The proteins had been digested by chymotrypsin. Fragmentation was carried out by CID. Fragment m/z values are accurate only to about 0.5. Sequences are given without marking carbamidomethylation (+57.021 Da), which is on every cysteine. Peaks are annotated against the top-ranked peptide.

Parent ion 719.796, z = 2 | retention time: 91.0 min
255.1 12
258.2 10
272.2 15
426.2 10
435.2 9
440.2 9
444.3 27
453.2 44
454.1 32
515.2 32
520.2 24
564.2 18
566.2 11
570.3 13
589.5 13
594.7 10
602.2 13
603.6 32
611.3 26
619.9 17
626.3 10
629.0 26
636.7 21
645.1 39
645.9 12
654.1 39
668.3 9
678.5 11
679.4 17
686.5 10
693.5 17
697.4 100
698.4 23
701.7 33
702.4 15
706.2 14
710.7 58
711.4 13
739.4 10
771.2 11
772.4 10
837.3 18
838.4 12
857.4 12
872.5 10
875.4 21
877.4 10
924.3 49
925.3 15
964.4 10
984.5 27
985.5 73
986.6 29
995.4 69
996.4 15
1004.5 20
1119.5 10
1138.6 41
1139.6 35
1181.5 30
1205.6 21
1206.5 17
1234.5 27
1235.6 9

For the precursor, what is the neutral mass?
The m/z less the proton mass (1.00728), all multiplied by 2, is 1437.577 Da.

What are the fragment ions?
b(3): 258.2
b(5)-18: 426.2
y(3): 435.2
b(5): 444.3
b(6): 515.2
y(4): 564.2
b(7): 602.2
b(8)-18: 697.4
b(8)-18 isotope: 698.4
y(5)-18: 706.2
precursor-18(2+): 710.7
y(6): 837.3
y(6) isotope: 838.4
b(9)-18: 857.4
b(9): 875.4
y(7): 924.3
y(7) isotope: 925.3
y(8): 995.4
y(8) isotope: 996.4
b(10): 1004.5
b(11): 1119.5
y(10): 1181.5
b(12): 1234.5
b(12) isotope: 1235.6

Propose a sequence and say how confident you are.
SAVGEASICEDDW
Confidence: 0.99

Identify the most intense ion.
The identity of the m/z 697.4 peak is b(8)-18: the first 8 residues (SAVGEASI), charge 1+ after loss of water.

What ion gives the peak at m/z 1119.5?
The annotation at m/z 1119.5 is b(11), which stands for the first 11 residues (SAVGEASICED), charge 1+.

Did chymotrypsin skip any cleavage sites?
The peptide contains none.